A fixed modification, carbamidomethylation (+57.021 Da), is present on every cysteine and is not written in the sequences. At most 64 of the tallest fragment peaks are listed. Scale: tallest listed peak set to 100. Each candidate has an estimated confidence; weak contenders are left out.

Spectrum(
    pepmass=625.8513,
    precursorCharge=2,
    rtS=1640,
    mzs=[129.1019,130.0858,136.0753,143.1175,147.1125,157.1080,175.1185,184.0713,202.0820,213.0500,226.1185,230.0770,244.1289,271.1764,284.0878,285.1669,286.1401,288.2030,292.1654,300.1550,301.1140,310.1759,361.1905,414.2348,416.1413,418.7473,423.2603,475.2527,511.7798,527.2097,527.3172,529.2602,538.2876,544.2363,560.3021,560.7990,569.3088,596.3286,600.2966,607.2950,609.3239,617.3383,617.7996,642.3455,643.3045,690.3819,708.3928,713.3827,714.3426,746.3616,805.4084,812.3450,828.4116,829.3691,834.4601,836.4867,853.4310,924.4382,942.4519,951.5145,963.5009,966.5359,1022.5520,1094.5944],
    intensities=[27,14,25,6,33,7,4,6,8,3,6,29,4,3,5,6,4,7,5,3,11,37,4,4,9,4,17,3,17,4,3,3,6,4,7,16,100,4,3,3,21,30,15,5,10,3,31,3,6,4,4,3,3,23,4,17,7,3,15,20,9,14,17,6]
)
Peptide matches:
#1 RQPQNPIERL - 0.90
Chemical formula: C53H91N19O16 | Precursor error: -0.9 ppm | Explained intensity: 13% | Bond coverage: 6 of 9 | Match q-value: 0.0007 | Precursor neutral mass: 1249.688 Da | Order taken from the database: P3-P6
Fragment ions: 288.2030 = y(2), 966.5359 = y(8), 1094.5944 = y(9), 285.1669 = b(2), 361.1905 = b(6)^2, 834.4601 = b(7), 963.5009 = b(8), 560.3021 = b(9)^2, 271.1764 = y(2)-NH3, 607.2950 = b(5)-NH3, 617.3383 = parent-NH3^2
Probably co-isolated: NDADKVADIYK, charge 2, m/z 626.31; its peaks: 147.1125 = y(1), 230.0770 = b(2), 301.1140 = b(3), 310.1759 = y(2), 416.1413 = b(4), 423.2603 = y(3), 538.2876 = y(4), 544.2363 = b(5), 609.3239 = y(5), 643.3045 = b(6), 708.3928 = y(6), 714.3426 = b(7), 829.3691 = b(8), 836.4867 = y(7), 942.4519 = b(9), 951.5145 = y(8), 1022.5520 = y(9)

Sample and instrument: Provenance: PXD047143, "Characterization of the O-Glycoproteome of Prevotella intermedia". The sample was taken from Prevotella intermedia ATCC 25611 = DSM 20706. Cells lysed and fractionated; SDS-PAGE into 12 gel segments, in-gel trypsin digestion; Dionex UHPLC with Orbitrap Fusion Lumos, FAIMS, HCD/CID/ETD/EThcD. Recorded for this sample: strain: ATCC 25611. Digestion enzyme: trypsin. Measurements were performed with Orbitrap Fusion Lumos as the instrument.